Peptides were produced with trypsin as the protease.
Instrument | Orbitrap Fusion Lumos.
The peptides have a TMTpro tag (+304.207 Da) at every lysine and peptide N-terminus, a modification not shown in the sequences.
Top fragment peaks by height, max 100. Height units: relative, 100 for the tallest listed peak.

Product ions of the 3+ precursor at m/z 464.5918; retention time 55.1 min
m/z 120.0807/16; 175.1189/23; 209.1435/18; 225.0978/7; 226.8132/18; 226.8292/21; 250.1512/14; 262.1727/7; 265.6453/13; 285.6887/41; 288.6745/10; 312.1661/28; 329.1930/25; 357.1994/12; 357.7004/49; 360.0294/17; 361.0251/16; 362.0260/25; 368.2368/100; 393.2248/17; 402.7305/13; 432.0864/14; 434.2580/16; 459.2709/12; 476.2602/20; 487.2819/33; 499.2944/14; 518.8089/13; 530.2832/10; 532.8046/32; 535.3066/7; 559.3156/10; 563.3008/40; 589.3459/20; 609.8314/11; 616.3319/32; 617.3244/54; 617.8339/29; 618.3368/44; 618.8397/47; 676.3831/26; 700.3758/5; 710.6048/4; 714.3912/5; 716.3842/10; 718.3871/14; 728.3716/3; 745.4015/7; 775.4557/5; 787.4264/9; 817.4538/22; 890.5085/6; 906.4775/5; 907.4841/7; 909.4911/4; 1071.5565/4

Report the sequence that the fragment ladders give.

Neutral mass 1390.754 Da (precursor m/z 464.5918, 3+).

y ions read from the C-terminal end; the starting point is water plus a proton (19.018):
y1 175.1189: +156.1011 = R
y3 393.2248: +218.1059 = a gap, perhaps A + F
y4 530.2832: +137.0584 = H
y6 716.3842: +186.1010 = a gap, perhaps S + V
Last y ion to MH+: 675.38 = an unassigned stretch

b ladder (N-terminus first), start = proton (1.007):
b1 434.2580: +433.2507 = E with the terminal +304.21
b2 563.3008: +129.0428 = E
b3 676.3831: +113.0823 = L/I
b4 775.4557: +99.0726 = V

The complement of y 530.2832 lies 87.03 from b 775.4557: S

Together the steps give EELVSH[gap 218.1059]R, with each open stretch written as its mass. L stands for leucine or isoleucine, which have the same mass.

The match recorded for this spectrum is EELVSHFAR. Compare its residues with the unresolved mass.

Gap 218.1059 -> FA (218.106)
The peptide's calculated mass is 1390.753 Da.

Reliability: 0.99
Assignments:
ion	m/z
immonium F	120.0807
y1	175.1189
y4++	265.6453
y3	393.2248
b1	434.2580
y4	530.2832
a2	535.3066
b2	563.3008
b3	676.3831
y6	716.3842
b4	775.4557